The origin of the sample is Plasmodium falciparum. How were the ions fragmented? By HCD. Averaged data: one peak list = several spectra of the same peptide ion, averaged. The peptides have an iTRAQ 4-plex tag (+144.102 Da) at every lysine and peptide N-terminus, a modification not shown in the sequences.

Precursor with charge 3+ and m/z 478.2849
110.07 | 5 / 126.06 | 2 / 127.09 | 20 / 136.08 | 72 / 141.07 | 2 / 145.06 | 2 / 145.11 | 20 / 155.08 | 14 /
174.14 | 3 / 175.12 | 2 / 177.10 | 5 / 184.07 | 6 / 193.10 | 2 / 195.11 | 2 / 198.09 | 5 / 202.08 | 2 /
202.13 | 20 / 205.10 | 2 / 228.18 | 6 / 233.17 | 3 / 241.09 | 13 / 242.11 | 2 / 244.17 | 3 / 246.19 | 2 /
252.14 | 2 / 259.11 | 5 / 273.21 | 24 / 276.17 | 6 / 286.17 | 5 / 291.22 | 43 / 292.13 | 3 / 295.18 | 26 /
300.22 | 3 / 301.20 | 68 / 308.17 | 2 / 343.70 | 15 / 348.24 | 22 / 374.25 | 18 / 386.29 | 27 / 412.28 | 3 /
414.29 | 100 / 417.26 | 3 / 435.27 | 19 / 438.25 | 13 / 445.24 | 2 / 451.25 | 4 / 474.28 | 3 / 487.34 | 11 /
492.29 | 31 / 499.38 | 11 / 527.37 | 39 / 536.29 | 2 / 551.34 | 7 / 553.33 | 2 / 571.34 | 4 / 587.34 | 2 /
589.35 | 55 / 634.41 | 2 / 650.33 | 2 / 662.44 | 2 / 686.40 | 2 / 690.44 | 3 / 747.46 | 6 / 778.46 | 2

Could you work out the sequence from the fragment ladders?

A neutral mass of 1431.833 Da follows from the precursor at m/z 478.2849 with charge 3+.

Reading from the C-terminal end, the y series starts at water plus a proton (19.018):
y1 291.22: +272.20 = K(+144.10)
y2 348.24: +57.02 = G
y3 435.27: +87.03 = S
y4 492.29: +57.02 = G
y5 589.35: +97.06 = P
y6 686.40: +97.05 = P
The whole peptide (MH+) lies 746.44 above the last y ion, matching a gap, not read here

b series, read from the N-terminus, beginning at a proton (1.007):
b1 202.13: +201.12 = G with the terminal +144.10
b2 301.20: +99.07 = V
b3 414.29: +113.09 = L/I
b4 527.37: +113.08 = L/I
b5 690.44: +163.07 = Y
b6 747.46: +57.02 = G

Peptide match GVLLYGPPGSGK; calc. mass 1431.833 Da. These steps cannot tell L from I.

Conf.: confident, 99%
Peak labels: 291.22 is y1+, 348.24 is y2+, 435.27 is y3+, 492.29 is y4+, 589.35 is y5+, 295.18 is y5++, 686.40 is y6+, 343.70 is y6++, 202.13 is b1+, 301.20 is b2+, 414.29 is b3+, 527.37 is b4+, 690.44 is b5+, 747.46 is b6+, 417.26 is y3-H2O+, 474.28 is y4-H2O+, 571.34 is y5-H2O+, 286.17 is y5-H2O++, 174.14 is a1+, 273.21 is a2+, 386.29 is a3+, 499.38 is a4+, 662.44 is a5+, 127.09 is internal GP-CO, 145.06 is internal GS, 155.08 is internal GP, 184.07 is internal GSG-H2O, 195.11 is internal PP, 202.08 is internal GSG, 242.11 is internal PGS, 252.14 is internal GPP, 136.08 is imm. Y, 145.11 is cleaved tag